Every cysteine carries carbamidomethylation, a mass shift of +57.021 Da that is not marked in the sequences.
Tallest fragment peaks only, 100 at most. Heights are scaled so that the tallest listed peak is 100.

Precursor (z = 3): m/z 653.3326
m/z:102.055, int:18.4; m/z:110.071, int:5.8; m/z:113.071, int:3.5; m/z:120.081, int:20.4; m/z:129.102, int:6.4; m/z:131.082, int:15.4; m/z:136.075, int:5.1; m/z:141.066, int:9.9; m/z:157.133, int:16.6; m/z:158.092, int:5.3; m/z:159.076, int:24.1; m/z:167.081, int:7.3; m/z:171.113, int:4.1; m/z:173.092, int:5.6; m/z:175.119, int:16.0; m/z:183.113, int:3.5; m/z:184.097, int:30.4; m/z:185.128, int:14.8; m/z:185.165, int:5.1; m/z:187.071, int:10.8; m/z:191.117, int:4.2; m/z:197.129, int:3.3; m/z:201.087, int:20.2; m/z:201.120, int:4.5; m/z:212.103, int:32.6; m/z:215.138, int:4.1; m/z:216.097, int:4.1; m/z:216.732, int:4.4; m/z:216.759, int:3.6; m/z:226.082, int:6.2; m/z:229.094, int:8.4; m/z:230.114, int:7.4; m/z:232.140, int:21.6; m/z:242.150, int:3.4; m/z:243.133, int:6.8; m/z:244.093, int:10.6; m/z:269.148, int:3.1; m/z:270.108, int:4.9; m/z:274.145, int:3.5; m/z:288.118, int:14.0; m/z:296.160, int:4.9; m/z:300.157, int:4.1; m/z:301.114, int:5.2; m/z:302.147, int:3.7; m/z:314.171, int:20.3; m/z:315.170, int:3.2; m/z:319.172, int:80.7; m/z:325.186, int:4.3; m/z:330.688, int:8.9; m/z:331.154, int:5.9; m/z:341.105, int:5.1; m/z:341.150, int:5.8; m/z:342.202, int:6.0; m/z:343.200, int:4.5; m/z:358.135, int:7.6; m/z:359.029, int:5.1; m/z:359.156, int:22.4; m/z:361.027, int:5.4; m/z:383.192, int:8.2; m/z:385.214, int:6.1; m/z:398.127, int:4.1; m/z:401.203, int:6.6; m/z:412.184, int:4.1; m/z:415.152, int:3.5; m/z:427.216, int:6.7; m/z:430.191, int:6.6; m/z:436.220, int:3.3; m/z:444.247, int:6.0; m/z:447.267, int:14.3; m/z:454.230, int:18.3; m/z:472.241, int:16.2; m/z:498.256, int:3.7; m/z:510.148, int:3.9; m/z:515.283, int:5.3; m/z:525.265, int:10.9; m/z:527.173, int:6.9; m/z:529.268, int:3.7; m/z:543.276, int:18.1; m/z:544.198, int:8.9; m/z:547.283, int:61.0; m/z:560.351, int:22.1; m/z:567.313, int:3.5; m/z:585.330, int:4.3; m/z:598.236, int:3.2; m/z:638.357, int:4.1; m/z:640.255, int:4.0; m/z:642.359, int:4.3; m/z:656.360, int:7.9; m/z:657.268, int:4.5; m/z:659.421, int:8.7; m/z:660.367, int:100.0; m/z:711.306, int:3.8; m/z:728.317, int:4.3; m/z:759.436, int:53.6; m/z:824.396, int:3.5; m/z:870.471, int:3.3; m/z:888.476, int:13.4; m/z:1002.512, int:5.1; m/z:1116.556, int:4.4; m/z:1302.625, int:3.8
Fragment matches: 175.119 [y1 +R]; 232.140 [y2 +G]; 319.172 [y3 +S]; 547.283 [y4 +K[+100.0160]]; 274.145 [y4++]; 660.367 [y5 +L]; 330.688 [y5++]; 759.436 [y6 +V]; 888.476 [y7 +E]; 1002.512 [y8 +N]; 1116.556 [y9 +N]; 1302.625 [y11 +GE]; 159.076 [b2 +AS]; 230.114 [b3 +A]; 359.156 [b4 +E]; 472.241 [b5 +L]; 543.276 [b6 +A]; 656.360 [b7 +L]; 158.092 [y1-NH3]; 302.147 [y3-NH3]; 529.268 [y4-H2O]; 642.359 [y5-H2O]; 870.471 [y7-H2O]; 141.066 [b2-H2O]; 212.103 [b3-H2O]; 454.230 [b5-H2O]; 525.265 [b6-H2O]; 131.082 [a2]; 444.247 [a5]; 515.283 [a6]; 157.133 [int(LA-CO)]; 171.113 [int(LG)]; 173.092 [int(AE-CO)]; 185.128 [int(LA)]; 187.071 [int(GE)]; 201.087 [int(AE)]; 215.138 [int(EL-CO)]; 216.097 [int(EN-CO)]; 226.082 [int(EN-H2O)]; 229.094 [int(NN)]; 242.150 [int(ALG)]; 243.133 [int(EL)]; 244.093 [int(EN)]; 270.108 [int(SAE-H2O)]; 288.118 [int(SAE)]; 296.160 [int(AEL-H2O)]; 300.157 [int(LGE)]; 301.114 [int(GEN)]; 314.171 [int(AEL)]; 342.202 [int(LK[+100.0160])]; 358.135 [int(ENN)]; 401.203 [int(SAEL)]; 102.055 [E immonium]
Sequence: ASAELALGENNEVLK[+100.0160]SGR
Reliability: 0.99
Modified residues: succinylation on K15 | Molecular formula: C81H136N24O32 | Calculated monoisotopic mass: 1956.9752 Da | Protein: Aspartate aminotransferase, mitochondrial (Got2, P05202) | Position in protein: 108-125 | Protein's organism: Mus musculus | Precursor neutral mass: 1956.976 Da | Residues the ladder does not order: A1-S2, G8-E9

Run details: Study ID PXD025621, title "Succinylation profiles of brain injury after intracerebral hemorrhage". The sample material stems from Mus musculus. The study asks how lysine succinylation of brain proteins changes after intracerebral hemorrhage in mice. Hemorrhage was induced by collagenase injection into the left striatum, with saline-injected sham controls. Brain tissue was taken 3 days later for label-free quantitative succinylproteomics, with three biological replicates per group. Conditions of this sample: strain: C57BL/6; material: brain tissue; treatment: sham (saline injection); time: 3 days after surgery; extract: succinyllysine-enriched peptides. Protein digestion was performed with trypsin. Tandem mass spectra were obtained on Q Exactive HF by means of HCD fragmentation.